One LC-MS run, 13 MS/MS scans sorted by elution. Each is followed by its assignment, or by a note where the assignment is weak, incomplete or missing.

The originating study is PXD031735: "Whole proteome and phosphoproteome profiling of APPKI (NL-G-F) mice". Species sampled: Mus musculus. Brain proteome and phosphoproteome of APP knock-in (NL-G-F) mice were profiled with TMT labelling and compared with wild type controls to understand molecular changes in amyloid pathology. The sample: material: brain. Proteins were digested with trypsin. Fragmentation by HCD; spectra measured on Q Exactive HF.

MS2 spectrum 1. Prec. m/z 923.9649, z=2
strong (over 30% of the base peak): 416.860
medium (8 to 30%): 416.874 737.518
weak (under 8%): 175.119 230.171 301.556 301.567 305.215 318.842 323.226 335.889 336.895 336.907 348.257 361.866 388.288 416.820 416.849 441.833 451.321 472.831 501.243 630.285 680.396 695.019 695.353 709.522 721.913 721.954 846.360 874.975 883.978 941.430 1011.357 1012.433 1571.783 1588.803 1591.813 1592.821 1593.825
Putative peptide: (tmtpro)-K(tmtpro)PS(ph)SEEGGPDR
Confidence in the match: 0.95
Elemental formula: C62[13C]14H126N17[15N]4O29P
Monoisotopic mass: 1845.9119 Da
Precursor error: +1.8 ppm
Bonds covered: 5 of 10
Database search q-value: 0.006
Fragment annotation:
175.119	y1
501.243	y5
630.285	y6
846.360	y8
737.518	b1
1012.433	y10-98
709.522	a1
874.975	precursor-98(2+)
305.215	intact tag

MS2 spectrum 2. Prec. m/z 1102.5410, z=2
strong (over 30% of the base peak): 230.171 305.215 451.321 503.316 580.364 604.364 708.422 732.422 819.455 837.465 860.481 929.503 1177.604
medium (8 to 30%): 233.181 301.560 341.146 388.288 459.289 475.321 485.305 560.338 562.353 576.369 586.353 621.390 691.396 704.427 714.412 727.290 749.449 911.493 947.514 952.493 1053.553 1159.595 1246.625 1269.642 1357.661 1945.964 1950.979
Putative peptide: (tmtpro)-PTTQQS(ph)PQDEQEK(tmtpro)
Confidence in the match: 0.99
Elemental formula: C77[13C]14H149N20[15N]4O36P
Monoisotopic mass: 2203.0655 Da
Precursor error: +0.9 ppm
Bonds covered: 10 of 12
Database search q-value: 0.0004
Fragment annotation:
451.321	y1
580.364	y2
708.422	y3
837.465	y4
952.493	y5
1177.604	y7
503.316	b2
604.364	b3
732.422	b4
860.481	b5
562.353	y2-18
691.396	y3-17
819.455	y4-18
1159.595	y7-18
1246.625	y8-98
485.305	b2-18
586.353	b3-18
714.412	b4-18
929.503	b6-98
1269.642	b9-98
475.321	a2
576.369	a3
704.427	a4
1053.553	precursor-98(2+)
341.146	int PQD
727.290	int PQDEQE
305.215	intact tag

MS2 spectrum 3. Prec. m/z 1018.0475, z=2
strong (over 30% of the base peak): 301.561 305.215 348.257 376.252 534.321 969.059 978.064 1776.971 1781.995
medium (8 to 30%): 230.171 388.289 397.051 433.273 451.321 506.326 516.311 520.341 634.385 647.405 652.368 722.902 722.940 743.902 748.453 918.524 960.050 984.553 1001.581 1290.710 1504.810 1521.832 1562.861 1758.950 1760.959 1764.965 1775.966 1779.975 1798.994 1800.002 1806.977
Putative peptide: (tmtpro)-AGTITSTPNRNS(ph)K(tmtpro)
Confidence in the match: 0.99
Elemental formula: C70[13C]14H146N21[15N]4O30P
Monoisotopic mass: 2034.0756 Da
Precursor error: +2.4 ppm
Bonds covered: 7 of 12
Fragment annotation:
451.321	y1
376.252	b1
433.273	b2
534.321	b3
647.405	b4
748.453	b5
652.368	b10(2+)
520.341	y2-98
634.385	y3-98
1001.581	y6-98
1290.710	y9-98
516.311	b3-18
918.524	b7-18
743.902	b12-98(2+)
348.257	a1
506.326	a3
969.059	precursor-98(2+)
305.215	intact tag

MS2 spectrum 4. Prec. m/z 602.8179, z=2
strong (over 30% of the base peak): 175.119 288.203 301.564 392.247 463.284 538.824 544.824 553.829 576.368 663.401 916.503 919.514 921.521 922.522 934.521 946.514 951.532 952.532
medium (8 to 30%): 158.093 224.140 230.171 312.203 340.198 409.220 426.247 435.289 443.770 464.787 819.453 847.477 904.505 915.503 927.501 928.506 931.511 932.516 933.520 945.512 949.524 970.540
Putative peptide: (tmtpro)-SALSSS(ph)LR
Confidence in the match: 0.85
Alternatives: (tmtpro)-SALSS(ph)SLR (0.10)
The peaks do not settle the modification site.
Elemental formula: C41[13C]7H87N12[15N]2O19P
Monoisotopic mass: 1203.6185 Da
Precursor error: +2.3 ppm
Bonds covered: 6 of 7
Fragment annotation under the best match:
175.119	y1
288.203	y2
392.247	b1
463.284	b2
576.368	b3
663.401	b4
158.093	y1-17
819.453	b6-98
435.289	a2
553.829	precursor-98(2+)

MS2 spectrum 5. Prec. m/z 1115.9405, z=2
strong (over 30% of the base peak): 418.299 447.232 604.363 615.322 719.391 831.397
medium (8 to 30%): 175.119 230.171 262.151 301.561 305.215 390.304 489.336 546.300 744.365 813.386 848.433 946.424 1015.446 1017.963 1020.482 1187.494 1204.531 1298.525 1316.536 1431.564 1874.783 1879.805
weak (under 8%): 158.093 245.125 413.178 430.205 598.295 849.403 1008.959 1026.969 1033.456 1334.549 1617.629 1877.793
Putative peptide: (tmtpro)-LADDEGDS(ph)DSES(ph)VGQSR
Confidence in the match: 0.98
Elemental formula: C75[13C]7H134N22[15N]2O44P2
Monoisotopic mass: 2229.8637 Da
Precursor error: +1.3 ppm
Bonds covered: 10 of 16
Fragment annotation:
175.119	y1
262.151	y2
447.232	y4
546.300	y5
418.299	b1
489.336	b2
604.363	b3
719.391	b4
848.433	b5
1020.482	b7
158.093	y1-17
245.125	y2-17
430.205	y4-17
615.322	y6-98
744.365	y7-98
831.397	y8-98
946.424	y9-98
1204.531	b9-98
390.304	a1
305.215	intact tag

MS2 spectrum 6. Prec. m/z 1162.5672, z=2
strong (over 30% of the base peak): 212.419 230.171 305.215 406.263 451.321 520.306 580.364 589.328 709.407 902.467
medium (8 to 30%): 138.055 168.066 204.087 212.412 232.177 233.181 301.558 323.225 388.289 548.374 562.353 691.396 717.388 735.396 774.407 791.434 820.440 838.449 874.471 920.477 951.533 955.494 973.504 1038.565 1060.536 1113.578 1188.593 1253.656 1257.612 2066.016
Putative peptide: (tmtpro)-TNS(ph)QGQASQSLEEEK(tmtpro)
Confidence in the match: 0.99
Elemental formula: C80[13C]14H157N22[15N]4O39P
Monoisotopic mass: 2323.1190 Da
Precursor error: +0.4 ppm
Bonds covered: 9 of 14
Fragment annotation:
451.321	y1
580.364	y2
709.407	y3
838.449	y4
951.533	y5
1038.565	y6
1253.656	y8
406.263	b1
520.306	b2
562.353	y2-18
691.396	y3-18
820.440	y4-18
589.328	b3-98
717.388	b4-98
774.407	b5-98
902.467	b6-98
973.504	b7-98
1060.536	b8-98
1188.593	b9-98
1113.578	precursor-98(2+)
305.215	intact tag

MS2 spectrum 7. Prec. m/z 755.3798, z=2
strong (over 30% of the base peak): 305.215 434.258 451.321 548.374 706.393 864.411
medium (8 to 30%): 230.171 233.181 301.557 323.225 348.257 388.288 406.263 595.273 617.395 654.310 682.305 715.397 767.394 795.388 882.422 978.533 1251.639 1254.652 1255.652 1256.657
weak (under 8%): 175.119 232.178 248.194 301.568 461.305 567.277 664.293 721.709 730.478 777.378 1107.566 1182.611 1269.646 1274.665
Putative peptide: [+304.2071]-EC[+58.0055]SLS[+79.9663]PK[+304.2071]
Confidence in the match: 0.90
Fragment annotation:
451.321	y1
548.374	y2
434.258	b1
595.273	b2
682.305	b3
795.388	b4
617.395	y3-98
730.478	y4-98
978.533	y6-98
664.293	b3-18
777.378	b4-18
864.411	b5-98
406.263	a1
567.277	a2
654.310	a3
767.394	a4
706.393	precursor-98(2+)
305.215	intact tag

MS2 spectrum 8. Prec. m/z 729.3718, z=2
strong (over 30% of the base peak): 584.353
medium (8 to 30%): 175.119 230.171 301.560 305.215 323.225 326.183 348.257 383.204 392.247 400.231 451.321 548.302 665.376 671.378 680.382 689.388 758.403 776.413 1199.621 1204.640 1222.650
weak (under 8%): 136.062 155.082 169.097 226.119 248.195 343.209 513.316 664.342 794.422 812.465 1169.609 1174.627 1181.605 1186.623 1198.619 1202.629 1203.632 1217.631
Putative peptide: (tmtpro)-SSS(ph)LDALGPAR
Confidence in the match: 0.65
Alternatives: (tmtpro)-SS(ph)SLDALGPAR (0.30)
The peaks do not settle the modification site.
Fragment annotation under the best match:
175.119	y1
343.209	y3
400.231	y4
513.316	y5
584.353	y6
812.465	y8
392.247	b1
326.183	y3-17
383.204	y4-17
548.302	b3-98
776.413	b5-98
680.382	precursor-98(2+)
155.082	int GP
169.097	int PA
226.119	int GPA
305.215	intact tag

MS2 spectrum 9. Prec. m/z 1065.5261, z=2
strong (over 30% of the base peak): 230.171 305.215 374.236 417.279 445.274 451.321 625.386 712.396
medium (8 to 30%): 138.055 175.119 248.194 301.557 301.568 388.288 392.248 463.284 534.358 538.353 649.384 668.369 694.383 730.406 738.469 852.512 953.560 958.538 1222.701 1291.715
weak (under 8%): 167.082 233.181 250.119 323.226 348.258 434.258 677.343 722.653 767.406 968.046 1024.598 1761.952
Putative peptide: (tmtpro)-SAPT(ph)S(ph)PTATNISSK(tmtpro)
Confidence in the match: 0.80
Alternatives: (tmtpro)-S(ph)APTS(ph)PTATNISSK(tmtpro) (0.10); (tmtpro)-SAPT(ph)SPT(ph)ATNISSK(tmtpro) (0.05)
The peaks do not settle the modification site.
Fragment annotation under the best match:
451.321	y1
538.353	y2
625.386	y3
738.469	y4
852.512	y5
953.560	y6
1024.598	y7
1222.701	y9
392.248	b1
463.284	b2
1291.715	y10-98
445.274	b2-18
305.215	intact tag

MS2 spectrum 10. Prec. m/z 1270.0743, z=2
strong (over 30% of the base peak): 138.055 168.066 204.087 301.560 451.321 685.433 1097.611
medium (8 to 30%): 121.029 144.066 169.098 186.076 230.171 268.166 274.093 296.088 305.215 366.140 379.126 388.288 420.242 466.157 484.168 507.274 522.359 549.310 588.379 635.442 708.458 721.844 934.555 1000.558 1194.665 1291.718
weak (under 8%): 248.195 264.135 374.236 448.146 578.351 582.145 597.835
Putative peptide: (ac)-S(ph)SDTS(ph)PAVVTTPPPPSMPHK(tmtpro)
Confidence in the match: 0.35
Alternatives: (ac)-SS(ph)DTS(ph)PAVVTTPPPPSMPHK(tmtpro) (0.10); (ac)-S(ph)S(ph)DTSPAVVTTPPPPSMPHK(tmtpro) (0.10); (ac)-S(ph)SDTSPAVVTT(ph)PPPPSMPHK(tmtpro) (0.10)
The peaks do not settle the modification site.
Fragment annotation under the best match:
451.321	y1
588.379	y2
685.433	y3
1000.558	y6
1097.611	y7
1194.665	y8
1291.718	y9
582.145	b5-98
268.166	int PAV
305.215	intact tag

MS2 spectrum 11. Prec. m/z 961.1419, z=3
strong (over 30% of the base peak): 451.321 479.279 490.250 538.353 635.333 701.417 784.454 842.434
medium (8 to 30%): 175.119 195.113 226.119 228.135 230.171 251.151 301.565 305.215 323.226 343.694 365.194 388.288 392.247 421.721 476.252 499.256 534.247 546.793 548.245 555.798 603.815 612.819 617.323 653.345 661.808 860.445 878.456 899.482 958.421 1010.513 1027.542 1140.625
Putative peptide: (tmtpro)-SSSS(ph)PQHLNVQQLQDM(ox)YSK(tmtpro)
Confidence in the match: 0.75
Alternatives: (tmtpro)-SSS(ph)SPQHLNVQQLQDM(ox)YSK(tmtpro) (0.20)
The peaks do not settle the modification site.
Fragment annotation under the best match:
451.321	y1
538.353	y2
701.417	y3
392.247	b1
479.279	b2
958.421	b6
548.245	b7(2+)
661.808	b9(2+)
784.454	y4-64
899.482	y5-64
1027.542	y6-64
1140.625	y7-64
635.333	b4-98
860.445	b6-98
499.256	b7-98(2+)
555.798	b8-98(2+)
612.819	b9-98(2+)
226.119	int PQ
228.135	int LN
251.151	int HL
365.194	int HLN
305.215	intact tag

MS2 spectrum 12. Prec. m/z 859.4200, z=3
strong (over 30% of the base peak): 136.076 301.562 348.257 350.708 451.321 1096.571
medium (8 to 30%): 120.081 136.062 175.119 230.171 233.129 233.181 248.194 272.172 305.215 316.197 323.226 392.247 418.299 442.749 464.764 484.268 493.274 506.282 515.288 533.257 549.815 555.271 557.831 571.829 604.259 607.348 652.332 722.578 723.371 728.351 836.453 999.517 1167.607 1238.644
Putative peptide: (tmtpro)-RTS(ph)S(ph)LDTLAAPYLAGHWPR
Confidence in the match: 0.40
Alternatives: (tmtpro)-RTS(ph)SLDT(ph)LAAPYLAGHWPR (0.25); (tmtpro)-RT(ph)SS(ph)LDTLAAPYLAGHWPR (0.15); (tmtpro)-RT(ph)SSLDT(ph)LAAPYLAGHWPR (0.10)
The peaks do not settle the modification site.
Fragment annotation under the best match:
175.119	y1
272.172	y2
652.332	y5
723.371	y6
836.453	y7
999.517	y8
1096.571	y9
1167.607	y10
1238.644	y11
316.197	b3-98(2+)
604.259	b7-18(2+)
136.076	immonium Y
305.215	intact tag

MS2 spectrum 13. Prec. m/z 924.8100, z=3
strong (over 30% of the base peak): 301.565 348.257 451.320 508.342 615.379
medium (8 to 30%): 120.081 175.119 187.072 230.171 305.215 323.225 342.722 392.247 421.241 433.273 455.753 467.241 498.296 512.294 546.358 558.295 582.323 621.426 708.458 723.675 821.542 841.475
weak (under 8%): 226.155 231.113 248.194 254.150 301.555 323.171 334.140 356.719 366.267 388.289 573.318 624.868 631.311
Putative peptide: (tmtpro)-QLS(ph)PES(ph)LGTLQFGELSLGK(tmtpro)
Confidence in the match: 0.80
Alternatives: (tmtpro)-QLS(ph)PESLGT(ph)LQFGELSLGK(tmtpro) (0.20)
The peaks do not settle the modification site.
Fragment annotation under the best match:
451.320	y1
508.342	y2
621.426	y3
708.458	y4
821.542	y5
433.273	b1
546.358	b2
615.379	b3-98
841.475	b5-98
187.072	int GE
334.140	int FGE
120.081	immonium F
305.215	intact tag